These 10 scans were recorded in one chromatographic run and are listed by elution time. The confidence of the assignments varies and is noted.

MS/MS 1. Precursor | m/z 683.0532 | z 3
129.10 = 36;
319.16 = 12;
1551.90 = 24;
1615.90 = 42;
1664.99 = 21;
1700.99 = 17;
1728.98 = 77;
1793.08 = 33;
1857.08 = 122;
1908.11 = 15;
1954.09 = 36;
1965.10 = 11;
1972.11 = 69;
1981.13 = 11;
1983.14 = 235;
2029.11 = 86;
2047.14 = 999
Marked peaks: 319.16 y3, 1615.90 b14, 1728.98 b15, 1857.08 b16, 1972.11 b17, 1551.90 b14-CH4SO, 1664.99 b15-CH4SO, 1793.08 b16-CH4SO, 1908.11 b17-CH4SO, 1954.09 b17-H2O, 1700.99 a15, 2047.14 precursor
Sequences that fit:
* SLRSLKM[+15.9949]QRNGISKLKDG, uncertain

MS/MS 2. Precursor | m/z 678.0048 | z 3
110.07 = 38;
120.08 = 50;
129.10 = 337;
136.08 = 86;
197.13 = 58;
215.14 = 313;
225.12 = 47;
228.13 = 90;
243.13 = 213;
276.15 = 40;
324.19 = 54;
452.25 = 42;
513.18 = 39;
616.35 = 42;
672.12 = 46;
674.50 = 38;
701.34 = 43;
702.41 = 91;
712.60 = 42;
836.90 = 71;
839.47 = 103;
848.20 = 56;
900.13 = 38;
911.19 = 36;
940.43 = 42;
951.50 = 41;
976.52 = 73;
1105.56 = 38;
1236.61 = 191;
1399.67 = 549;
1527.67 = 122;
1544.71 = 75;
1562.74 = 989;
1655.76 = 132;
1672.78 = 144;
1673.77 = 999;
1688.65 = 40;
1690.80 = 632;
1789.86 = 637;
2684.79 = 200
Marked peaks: 276.15 y2, 702.41 y6, 839.47 y7, 976.52 y8, 1105.56 y9, 1236.61 y10, 1399.67 y11, 1562.74 y12, 1690.80 y13, 1789.86 y14, 243.13 b2, 129.10 y1-H2O, 1672.78 y13-H2O, 1673.77 y13-NH3, 836.90 y13-H2O^2, 225.12 b2-H2O, 324.19 b3-H2O, 452.25 b4-H2O, 215.14 a2, 228.13 int. VQ, 110.07 immonium H, 136.08 immonium Y
Sequences that fit:
* ELVQYYMEHHGQLKEK, secure

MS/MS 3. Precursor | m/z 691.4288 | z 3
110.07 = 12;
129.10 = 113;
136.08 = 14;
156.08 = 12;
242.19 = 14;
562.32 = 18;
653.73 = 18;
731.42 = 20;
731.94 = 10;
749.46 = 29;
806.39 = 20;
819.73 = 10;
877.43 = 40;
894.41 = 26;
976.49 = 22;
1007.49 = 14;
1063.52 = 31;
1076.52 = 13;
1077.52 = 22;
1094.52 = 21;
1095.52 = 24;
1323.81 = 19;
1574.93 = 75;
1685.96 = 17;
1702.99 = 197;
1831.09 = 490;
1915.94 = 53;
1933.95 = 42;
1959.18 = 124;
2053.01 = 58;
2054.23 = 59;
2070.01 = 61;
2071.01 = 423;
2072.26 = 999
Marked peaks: 749.46 y6, 731.42 y12^2, 1574.93 y13, 1702.99 y14, 1831.09 y15, 1959.18 y16, 653.73 y16^3, 242.19 b2, 1323.81 b11, 1685.96 y14-NH3, 2072.26 precursor
Sequences that fit:
* LKKQILRTDNISFVLKR, probable
Likely co-fragmented peptide: SPSMRATYLSVADEHLRH, charge 3, m/z 690.68; its peaks: 156.08 y1, 562.32 y4, 806.39 y6, 877.43 y7, 894.41 b8, 976.49 y8, 1007.49 b9, 1094.52 b10

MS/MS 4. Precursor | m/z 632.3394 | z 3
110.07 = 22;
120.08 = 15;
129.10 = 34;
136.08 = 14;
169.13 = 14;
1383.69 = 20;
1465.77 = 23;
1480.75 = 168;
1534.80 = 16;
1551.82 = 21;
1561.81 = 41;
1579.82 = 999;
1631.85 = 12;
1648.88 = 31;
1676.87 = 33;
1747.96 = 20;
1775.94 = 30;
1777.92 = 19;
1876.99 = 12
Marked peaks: 1465.77 b14, 1579.82 b15, 1676.87 b16, 1775.94 b17, 1777.92 y17-H2O, 1561.81 b15-H2O, 169.13 a2, 1551.82 a15, 1648.88 a16, 1747.96 a17, 136.08 immonium Y
Sequences that fit:
* VPGTYKITASARGYNPVT, uncertain

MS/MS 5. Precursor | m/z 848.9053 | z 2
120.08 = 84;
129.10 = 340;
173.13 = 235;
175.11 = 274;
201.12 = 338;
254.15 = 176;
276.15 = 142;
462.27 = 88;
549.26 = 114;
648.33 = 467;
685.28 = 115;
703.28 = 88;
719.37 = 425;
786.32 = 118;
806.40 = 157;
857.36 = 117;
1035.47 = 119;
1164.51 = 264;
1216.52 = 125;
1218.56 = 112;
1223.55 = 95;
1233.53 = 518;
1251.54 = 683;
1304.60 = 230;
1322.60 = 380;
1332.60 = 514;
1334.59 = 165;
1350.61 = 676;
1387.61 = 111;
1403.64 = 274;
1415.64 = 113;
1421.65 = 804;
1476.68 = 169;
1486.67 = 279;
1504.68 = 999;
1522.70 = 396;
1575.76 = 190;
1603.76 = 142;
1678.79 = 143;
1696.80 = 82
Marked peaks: 175.11 y2, 276.15 y3, 549.26 b5, 648.33 b6, 719.37 b7, 806.40 b8, 1035.47 b10, 1164.51 b11, 1251.54 b12, 1350.61 b13, 1421.65 b14, 1522.70 b15, 1233.53 b12-H2O, 1332.60 b13-H2O, 1403.64 b14-H2O, 1504.68 b15-H2O, 1603.76 b16-H2O, 1223.55 a12, 1696.80 precursor, 173.13 int. TV-CO, 201.12 int. TV, 462.27 int. KSFV, 120.08 immonium F
Sequences that fit:
* GEKSFVASNDESVATVG, secure

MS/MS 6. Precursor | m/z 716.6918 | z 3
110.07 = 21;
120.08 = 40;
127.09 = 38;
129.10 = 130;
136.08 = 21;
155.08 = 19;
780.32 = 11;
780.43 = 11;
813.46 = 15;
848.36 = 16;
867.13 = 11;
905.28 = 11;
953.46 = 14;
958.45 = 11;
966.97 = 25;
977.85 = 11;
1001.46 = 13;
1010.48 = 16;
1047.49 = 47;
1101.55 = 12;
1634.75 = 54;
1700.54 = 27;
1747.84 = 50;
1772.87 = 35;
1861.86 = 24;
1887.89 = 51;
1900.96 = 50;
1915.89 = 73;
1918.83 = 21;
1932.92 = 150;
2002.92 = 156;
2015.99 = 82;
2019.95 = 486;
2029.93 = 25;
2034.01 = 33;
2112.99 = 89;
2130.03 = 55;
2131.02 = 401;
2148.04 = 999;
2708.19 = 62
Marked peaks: 1047.49 y8, 1634.75 y13, 1747.84 y14, 1932.92 y16, 966.97 y16^2, 2019.95 y17, 1010.48 y17^2, 1101.55 b10, 1900.96 b16, 2015.99 b17, 1915.89 y16-NH3, 958.45 y16-NH3^2, 2002.92 y17-NH3, 1001.46 y17-H2O^2, 2148.04 precursor
Sequences that fit:
* KSGQIEVIMDRRLMQDDN, probable

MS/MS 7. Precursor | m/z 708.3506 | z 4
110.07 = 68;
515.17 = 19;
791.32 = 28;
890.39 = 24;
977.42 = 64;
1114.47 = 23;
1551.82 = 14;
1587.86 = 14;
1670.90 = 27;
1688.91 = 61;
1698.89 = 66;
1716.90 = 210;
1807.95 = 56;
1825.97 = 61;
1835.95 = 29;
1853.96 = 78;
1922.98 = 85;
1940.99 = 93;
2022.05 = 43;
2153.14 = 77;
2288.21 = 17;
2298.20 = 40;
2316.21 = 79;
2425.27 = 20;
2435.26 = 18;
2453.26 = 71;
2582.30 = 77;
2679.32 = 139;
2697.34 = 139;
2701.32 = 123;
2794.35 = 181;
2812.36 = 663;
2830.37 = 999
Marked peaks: 515.17 y4, 791.32 y6, 890.39 y7, 977.42 y8, 1114.47 y9, 2701.32 y22, 1716.90 b14, 1853.96 b15, 1940.99 b16, 2153.14 b18, 2316.21 b19, 2453.26 b20, 2582.30 b21, 2697.34 b22, 1551.82 b13-H2O, 1698.89 b14-H2O, 1835.95 b15-H2O, 1922.98 b16-H2O, 2022.05 b17-H2O, 2298.20 b19-H2O, 2435.26 b20-H2O, 2679.32 b22-H2O, 1688.91 a14, 1825.97 a15, 2288.21 a19, 2425.27 a20, 2830.37 precursor, 110.07 immonium H
Sequences that fit:
* EPAERYIKDRTLPFHSVIYHEDD, probable

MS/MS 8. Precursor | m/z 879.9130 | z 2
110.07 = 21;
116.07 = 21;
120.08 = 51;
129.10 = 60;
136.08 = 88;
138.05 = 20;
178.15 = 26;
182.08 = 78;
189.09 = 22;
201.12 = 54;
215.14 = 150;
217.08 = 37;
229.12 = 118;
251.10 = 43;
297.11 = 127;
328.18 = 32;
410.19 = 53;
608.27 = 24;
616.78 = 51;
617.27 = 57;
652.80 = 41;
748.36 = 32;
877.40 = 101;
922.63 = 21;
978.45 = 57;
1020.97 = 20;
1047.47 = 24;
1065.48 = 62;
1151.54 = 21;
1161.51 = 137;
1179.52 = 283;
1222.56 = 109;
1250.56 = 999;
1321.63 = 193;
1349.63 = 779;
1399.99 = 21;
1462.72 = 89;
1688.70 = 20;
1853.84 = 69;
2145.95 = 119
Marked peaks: 182.08 y1, 297.11 y2, 410.19 y3, 217.08 b2, 748.36 b6, 877.40 b7, 978.45 b8, 1065.48 b9, 1179.52 b10, 1250.56 b11, 1349.63 b12, 1462.72 b13, 1047.47 b9-H2O, 1161.51 b10-H2O, 616.78 b11-H2O^2, 617.27 b11-NH3^2, 189.09 a2, 1321.63 a12, 201.12 int. VE-CO, 229.12 int. VE, 328.18 int. VLD, 120.08 immonium F, 136.08 immonium Y
Sequences that fit:
* SEEFRVETSNAVLDY, secure

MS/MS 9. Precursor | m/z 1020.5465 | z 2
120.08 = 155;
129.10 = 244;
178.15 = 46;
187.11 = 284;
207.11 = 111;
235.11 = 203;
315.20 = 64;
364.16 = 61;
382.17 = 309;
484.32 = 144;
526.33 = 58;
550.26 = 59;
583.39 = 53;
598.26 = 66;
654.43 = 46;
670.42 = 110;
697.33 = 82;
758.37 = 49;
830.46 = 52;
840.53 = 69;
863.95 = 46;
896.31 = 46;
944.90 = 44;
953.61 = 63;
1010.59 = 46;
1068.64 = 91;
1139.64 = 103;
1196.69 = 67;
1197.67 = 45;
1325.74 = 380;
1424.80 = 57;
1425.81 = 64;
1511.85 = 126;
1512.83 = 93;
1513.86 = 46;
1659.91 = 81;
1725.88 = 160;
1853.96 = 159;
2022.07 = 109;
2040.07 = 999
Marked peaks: 187.11 y2, 315.20 y3, 670.42 y6, 953.61 y9, 1068.64 y10, 1196.69 y11, 1325.74 y12, 1424.80 y13, 1511.85 y14, 235.11 b2, 382.17 b3, 1725.88 b15, 1853.96 b16, 364.16 b3-H2O, 598.26 b5-H2O, 697.33 b6-H2O, 207.11 a2, 2040.07 precursor, 484.32 int. KNLK, 120.08 immonium F, 1425.81 y13 isotope
Sequences that fit:
* SFFFSVEQDIAVKNLKPA, secure

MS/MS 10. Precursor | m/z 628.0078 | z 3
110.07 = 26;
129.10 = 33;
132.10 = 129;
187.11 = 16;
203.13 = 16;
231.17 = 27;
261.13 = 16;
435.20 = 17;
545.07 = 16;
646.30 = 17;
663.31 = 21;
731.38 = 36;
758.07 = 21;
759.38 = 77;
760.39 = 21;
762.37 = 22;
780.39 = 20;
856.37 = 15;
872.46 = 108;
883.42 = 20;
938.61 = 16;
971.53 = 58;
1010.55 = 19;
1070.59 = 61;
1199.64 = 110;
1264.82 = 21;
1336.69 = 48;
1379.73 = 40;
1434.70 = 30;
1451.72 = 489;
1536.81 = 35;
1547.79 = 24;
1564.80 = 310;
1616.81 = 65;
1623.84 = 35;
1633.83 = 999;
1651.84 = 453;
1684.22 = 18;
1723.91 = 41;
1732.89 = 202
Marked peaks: 132.10 y1, 231.17 y2, 1010.55 y9, 646.30 b5, 759.38 b6, 872.46 b7, 971.53 b8, 1070.59 b9, 1199.64 b10, 1336.69 b11, 1451.72 b12, 1564.80 b13, 1651.84 b14, 1434.70 b12-NH3, 1547.79 b13-NH3, 1633.83 b14-H2O, 1732.89 b15-H2O, 731.38 a6, 1536.81 a13, 1623.84 a14, 187.11 int. SV, 435.20 int. DRY, 110.07 immonium H
Sequences that fit:
* NPDRYIIVVEHDLSVL, secure

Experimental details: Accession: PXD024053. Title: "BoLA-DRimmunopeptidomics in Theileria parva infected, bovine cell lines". The specimen is from Bos taurus. Cell lysis, BoLA-I depletion then BoLA-DR immunoaffinity capture (ILA-21), acid elution, RP-HPLC fractionation with odd/even pooling; nanoLC-MS/MS on PepMap C18, HCD top20 on Orbitrap Fusion Lumos or Q Exactive HF-X. The workflow contained no protease digestion step.